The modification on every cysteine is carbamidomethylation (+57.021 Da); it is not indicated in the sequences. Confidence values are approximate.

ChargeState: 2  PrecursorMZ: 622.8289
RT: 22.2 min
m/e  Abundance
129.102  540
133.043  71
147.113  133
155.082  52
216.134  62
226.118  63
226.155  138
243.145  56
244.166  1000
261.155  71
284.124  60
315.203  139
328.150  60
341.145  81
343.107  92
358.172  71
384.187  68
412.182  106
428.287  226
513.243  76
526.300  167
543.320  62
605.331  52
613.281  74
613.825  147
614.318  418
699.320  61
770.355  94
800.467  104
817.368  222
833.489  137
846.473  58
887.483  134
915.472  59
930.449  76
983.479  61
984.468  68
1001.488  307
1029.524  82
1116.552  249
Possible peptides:
1) KNDSSVADLAPK [99%]
Modifications: none
Elemental formula: C52H89N15O20
Theoretical neutral mass: 1243.6408 Da
Precursor mass error: +1.9 ppm
Cleavages seen: 7 of 11
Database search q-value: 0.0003
Measured neutral mass: 1243.643 Da
Peptide ends: one end was not made by the enzyme
Residues whose order the peaks leave open: S4-D8
Fragment assignments: y1 = 147.113; y2 = 244.166; y3 = 315.203; y4 = 428.287; y9 = 887.483; y11 = 1116.552; b2 = 243.145; b3 = 358.172; b8 = 817.368; b9 = 930.449; b10 = 1001.488; y1-H2O = 129.102; y2-H2O = 226.155; b2-NH3 = 226.118; b3-NH3 = 341.145; b10-H2O = 983.479; b10-NH3 = 984.468; parent-H2O(2+) = 613.825; parent-NH3(2+) = 614.318

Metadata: Sample conditions: run type: standard; material: synthetic tryptic peptide pool. Spectra were recorded on Orbitrap Fusion ETD using HCD fragmentation. The sample consists of synthetic peptides.